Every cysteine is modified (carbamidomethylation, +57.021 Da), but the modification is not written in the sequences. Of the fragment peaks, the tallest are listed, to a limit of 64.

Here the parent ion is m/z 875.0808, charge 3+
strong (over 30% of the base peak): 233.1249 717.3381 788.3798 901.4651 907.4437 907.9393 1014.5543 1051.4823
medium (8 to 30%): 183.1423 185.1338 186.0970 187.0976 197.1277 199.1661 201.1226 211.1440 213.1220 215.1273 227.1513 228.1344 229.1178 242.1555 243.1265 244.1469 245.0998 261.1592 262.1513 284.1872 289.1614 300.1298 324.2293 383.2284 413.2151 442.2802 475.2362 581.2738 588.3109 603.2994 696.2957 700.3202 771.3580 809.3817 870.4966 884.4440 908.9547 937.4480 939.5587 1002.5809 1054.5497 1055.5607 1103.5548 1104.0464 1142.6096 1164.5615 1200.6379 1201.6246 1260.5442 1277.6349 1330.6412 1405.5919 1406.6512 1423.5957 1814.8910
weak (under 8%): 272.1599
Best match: LIGWGTSDEGEDYWLLANQWNR
Probability correct: 0.90
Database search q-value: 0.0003 | Neutral mass: 2622.221 Da | Order taken from the database: L1-D12, N21-R22
Ions assigned: 289.16: y2; 475.24: y3; 603.30: y4; 700.32: y5-17; 717.34: y5; 771.36: y6-17; 788.38: y6; 884.44: y7-17; 901.47: y7; 1014.55: y8; 1200.64: y9; 1260.54: b12; 1405.59: b13-18; 1423.60: b13

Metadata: Sampled organism(s): Musa AAB Group. The proteins underwent trypsin digestion. For these measurements the instrument was Q Exactive.